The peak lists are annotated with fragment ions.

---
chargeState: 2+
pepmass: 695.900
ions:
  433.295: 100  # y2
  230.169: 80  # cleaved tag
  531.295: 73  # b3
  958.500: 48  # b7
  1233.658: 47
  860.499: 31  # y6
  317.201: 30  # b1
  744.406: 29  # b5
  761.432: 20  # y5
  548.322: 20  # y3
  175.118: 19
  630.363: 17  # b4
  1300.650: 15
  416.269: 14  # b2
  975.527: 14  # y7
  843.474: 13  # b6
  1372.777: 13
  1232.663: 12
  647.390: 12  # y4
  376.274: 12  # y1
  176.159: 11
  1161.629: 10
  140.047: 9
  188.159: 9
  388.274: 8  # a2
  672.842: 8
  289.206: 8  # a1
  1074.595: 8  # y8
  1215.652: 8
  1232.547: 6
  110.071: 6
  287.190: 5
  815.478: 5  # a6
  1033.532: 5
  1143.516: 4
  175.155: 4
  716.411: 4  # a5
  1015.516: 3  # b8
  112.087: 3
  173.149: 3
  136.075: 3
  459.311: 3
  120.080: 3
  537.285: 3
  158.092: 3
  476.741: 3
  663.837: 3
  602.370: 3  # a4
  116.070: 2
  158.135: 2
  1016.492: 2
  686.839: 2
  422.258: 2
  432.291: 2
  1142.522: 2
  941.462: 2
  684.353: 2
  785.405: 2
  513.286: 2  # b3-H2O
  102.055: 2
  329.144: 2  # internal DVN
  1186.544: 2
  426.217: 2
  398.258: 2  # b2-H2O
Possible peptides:
- (tmt)-SVDVNVDGK(tmt), probability 99%
Modified residues: a TMT 6/10/11-plex tag on the N-terminus and a TMT 6/10/11-plex tag on K9
Molecular formula: C54[13C]8H105N13[15N]2O20
Intensity explained: 70%
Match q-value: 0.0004
From protein: Uncharacterized protein (NEMVEDRAFT_v1g203270, A7RWN6)
Organism: Nematostella vectensis
Neutral mass: 1389.785 Da

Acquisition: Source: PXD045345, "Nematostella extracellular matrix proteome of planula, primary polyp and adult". The sample comes from Nematostella vectensis. The sample: material: decellularized mesoglea (extracellular matrix). Enzyme used for proteolysis: trypsin. Measured on Q Exactive.